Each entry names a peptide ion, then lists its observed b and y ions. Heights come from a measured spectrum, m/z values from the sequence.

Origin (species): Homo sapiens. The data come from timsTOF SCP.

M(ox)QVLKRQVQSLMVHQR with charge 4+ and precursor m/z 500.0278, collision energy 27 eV
- 220.622 (54) <y3++>;
- 270.156 (64) <y4++>;
- 276.101 (51) <b2+>;
- 303.178 (45) <y2+>;
- 386.729 (6) <b6++>;
- 392.218 (76) <y6++>;
- 440.236 (100) <y3+>;
- 450.758 (60) <b7++>;
- 499.764 (82) <y8++>;
- 500.292 (56) <b8++>;
- 539.305 (81) <y4+>;
- 549.298 (7) <y9++>;
- 564.321 (20) <b9++>;
- 607.837 (76) <b10++>;
- 664.379 (35) <b11++>;
- 670.345 (31) <y5+>;
- 783.429 (12) <y6+>;
- 870.461 (27) <y7+>

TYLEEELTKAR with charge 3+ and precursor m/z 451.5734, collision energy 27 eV
- 374.251 (40) <y3+>;
- 378.202 (41) <b3+>;
- 475.299 (80) <y4+>;
- 488.259 (75) <y8++>;
- 544.801 (81) <y9++>;
- 554.282 (75) <b9++>;
- 588.383 (100) <y5+>;
- 626.333 (42) <y10++>;
- 717.425 (50) <y6+>;
- 846.468 (53) <y7+>;
- 975.511 (62) <y8+>

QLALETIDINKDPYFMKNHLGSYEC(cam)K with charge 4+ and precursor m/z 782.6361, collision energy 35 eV
- 242.150 (61) <b2+>;
- 307.143 (66) <y2+>;
- 313.187 (51) <b3+>;
- 426.271 (94) <b4+>;
- 436.186 (48) <y3+>;
- 497.227 (71) <y8++>;
- 554.248 (60) <y9++>;
- 599.249 (39) <y4+>;
- 620.351 (32) <b11++>;
- 656.361 (52) <b6+>;
- 683.816 (100) <y11++>;
- 726.391 (64) <b13++>;
- 743.303 (60) <y6+>;
- 856.387 (12) <y7+>;
- 884.472 (51) <b8+>;
- 887.408 (93) <y14++>;
- 944.921 (86) <y15++>;
- 993.446 (52) <y8+>;
- 1107.489 (68) <y9+>;
- 1111.599 (60) <b10+>;
- 1136.575 (11) <b19++>;
- 1235.584 (42) <y10+>

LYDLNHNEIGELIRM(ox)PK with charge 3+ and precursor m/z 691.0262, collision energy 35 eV
- 244.166 (54) <y2+>;
- 277.155 (52) <b2+>;
- 387.239 (50) <y6++>;
- 391.201 (26) <y3+>;
- 392.182 (80) <b3+>;
- 435.709 (98) <b7++>;
- 451.760 (67) <y7++>;
- 536.813 (52) <y9++>;
- 547.302 (62) <y4+>;
- 585.283 (33) <b10++>;
- 601.334 (45) <y10++>;
- 619.309 (21) <b5+>;
- 649.804 (67) <b11++>;
- 658.356 (35) <y11++>;
- 660.386 (29) <y5+>;
- 706.346 (18) <b12++>;
- 726.885 (100) <y12++>;
- 773.470 (18) <y6+>;
- 783.906 (28) <y13++>;
- 840.448 (46) <y14++>;
- 870.410 (9) <b7+>;
- 897.962 (48) <y15++>;
- 902.513 (40) <y7+>;
- 959.534 (30) <y8+>;
- 979.494 (36) <y16++>;
- 999.453 (16) <b8+>

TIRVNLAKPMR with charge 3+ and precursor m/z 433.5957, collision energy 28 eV
- 215.139 (23) <b2+>;
- 306.159 (37) <y2+>;
- 371.240 (20) <b3+>;
- 403.212 (100) <y3+>;
- 415.239 (21) <y7++>;
- 464.773 (25) <y8++>;
- 470.309 (22) <b4+>;
- 531.307 (17) <y4+>;
- 584.352 (44) <b5+>;
- 599.366 (20) <y10++>;
- 602.344 (26) <y5+>;
- 697.436 (26) <b6+>;
- 715.428 (11) <y6+>;
- 768.473 (22) <b7+>;
- 829.471 (4) <y7+>

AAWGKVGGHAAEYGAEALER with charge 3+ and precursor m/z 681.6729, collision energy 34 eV
- 304.162 (45) <y2+>;
- 329.161 (36) <b3+>;
- 386.182 (39) <b4+>;
- 417.246 (37) <y3+>;
- 432.727 (75) <b9++>;
- 468.246 (100) <b10++>;
- 488.283 (26) <y4+>;
- 503.764 (25) <b11++>;
- 568.286 (45) <b12++>;
- 613.346 (16) <b6+>;
- 617.325 (36) <y5+>;
- 649.817 (52) <b13++>;
- 658.815 (47) <y12++>;
- 678.328 (58) <b14++>;
- 688.362 (31) <y6+>;
- 715.837 (81) <y14++>;
- 727.389 (13) <b8+>;
- 745.384 (57) <y7+>;
- 765.371 (46) <y15++>;
- 829.418 (47) <y16++>;
- 857.929 (7) <y17++>;
- 864.448 (40) <b9+>;
- 908.447 (62) <y8+>;
- 950.969 (42) <y18++>;
- 986.487 (18) <y19++>;
- 1037.490 (37) <y9+>;
- 1108.527 (25) <y10+>;
- 1135.564 (18) <b12+>;
- 1179.564 (8) <y11+>

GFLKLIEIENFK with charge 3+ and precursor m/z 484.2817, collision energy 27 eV
- 390.200 (100) <y6++>;
- 408.224 (13) <y3+>;
- 446.276 (79) <b4+>;
- 537.267 (58) <y4+>;
- 559.360 (35) <b5+>;
- 567.332 (72) <y9++>;
- 650.351 (44) <y5+>;
- 779.393 (44) <y6+>;
- 892.477 (66) <y7+>;
- 914.571 (39) <b8+>;
- 1005.562 (30) <y8+>

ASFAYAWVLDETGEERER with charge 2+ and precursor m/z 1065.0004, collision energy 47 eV
- 306.145 (19) <b3+>;
- 460.263 (45) <y3+>;
- 540.245 (100) <b5+>;
- 611.282 (66) <b6+>;
- 896.430 (100) <b8+>;
- 1009.514 (72) <b9+>

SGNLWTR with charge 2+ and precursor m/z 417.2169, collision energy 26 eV
- 259.104 (54) <b3+>;
- 276.167 (13) <y2+>;
- 372.188 (25) <b4+>;
- 462.246 (57) <y3+>;
- 558.267 (18) <b5+>;
- 575.330 (100) <y4+>;
- 689.373 (26) <y5+>;
- 746.394 (16) <y6+>

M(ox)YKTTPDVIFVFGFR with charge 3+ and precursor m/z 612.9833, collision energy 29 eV
- 322.187 (15) <y2+>;
- 379.209 (64) <y3+>;
- 386.711 (42) <y6++>;
- 427.192 (100) <b7++>;
- 443.253 (42) <y7++>;
- 476.726 (69) <b8++>;
- 526.277 (98) <y4+>;
- 533.268 (32) <b9++>;
- 540.249 (34) <b4+>;
- 625.346 (35) <y5+>;
- 641.296 (16) <b5+>;
- 738.349 (43) <b6+>;
- 772.414 (75) <y6+>;
- 853.376 (40) <b7+>;
- 885.498 (27) <y7+>;
- 952.444 (58) <b8+>;
- 1065.529 (21) <b9+>

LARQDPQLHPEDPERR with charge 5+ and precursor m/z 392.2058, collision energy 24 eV
- 279.161 (97) <y4++>;
- 341.230 (23) <b3+>;
- 449.723 (100) <y7++>;
- 460.263 (34) <y3+>;
- 518.252 (80) <y8++>;
- 557.315 (44) <y4+>;
- 574.794 (46) <y9++>;
- 584.315 (46) <b5+>;
- 638.823 (68) <y10++>;
- 809.426 (22) <b7+>

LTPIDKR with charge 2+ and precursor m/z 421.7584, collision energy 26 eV
- 215.139 (14) <b2+>;
- 303.214 (67) <y2+>;
- 418.241 (38) <y3+>;
- 531.325 (26) <y4+>;
- 540.303 (14) <b5+>;
- 628.378 (100) <y5+>

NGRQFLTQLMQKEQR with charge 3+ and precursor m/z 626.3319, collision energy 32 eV
- 303.178 (37) <y2+>;
- 328.173 (24) <b3+>;
- 344.690 (34) <y5++>;
- 358.696 (43) <b6++>;
- 409.219 (60) <b7++>;
- 410.211 (39) <y6++>;
- 432.220 (21) <y3+>;
- 456.231 (32) <b4+>;
- 466.753 (45) <y7++>;
- 473.249 (65) <b8++>;
- 529.791 (29) <b9++>;
- 530.782 (19) <y8++>;
- 560.315 (23) <y4+>;
- 581.306 (56) <y9++>;
- 595.311 (24) <b10++>;
- 603.300 (29) <b5+>;
- 637.848 (24) <y10++>;
- 688.374 (81) <y5+>;
- 716.384 (32) <b6+>;
- 723.388 (28) <b12++>;
- 775.411 (26) <y12++>;
- 787.909 (29) <b13++>;
- 817.432 (25) <b7+>;
- 819.414 (100) <y6+>;
- 881.973 (29) <y14++>;
- 932.498 (15) <y7+>;
- 945.490 (45) <b8+>;
- 1058.574 (39) <b9+>;
- 1060.557 (4) <y8+>;
- 1161.604 (32) <y9+>;
- 1317.673 (10) <b11+>

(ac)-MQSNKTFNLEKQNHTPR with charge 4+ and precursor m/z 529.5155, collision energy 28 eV
- 255.643 (45) <y4++>;
- 272.172 (71) <y2+>;
- 302.117 (34) <b2+>;
- 312.664 (30) <y5++>;
- 366.671 (35) <b6++>;
- 373.219 (53) <y3+>;
- 376.694 (32) <y6++>;
- 389.149 (19) <b3+>;
- 440.741 (48) <y7++>;
- 505.262 (60) <y8++>;
- 510.278 (48) <y4+>;
- 561.804 (78) <y9++>;
- 618.826 (100) <y10++>;
- 624.321 (100) <y5+>;
- 692.360 (40) <y11++>;
- 732.334 (32) <b6+>;
- 742.884 (34) <y12++>;
- 746.367 (55) <b12++>;
- 752.380 (81) <y6+>;
- 803.388 (24) <b13++>;
- 806.931 (38) <y13++>;
- 879.403 (11) <b7+>;
- 880.475 (42) <y7+>;
- 907.469 (28) <y15++>;
- 922.441 (22) <b15++>;
- 993.446 (19) <b8+>;
- 1009.517 (20) <y8+>;
- 1122.601 (5) <y9+>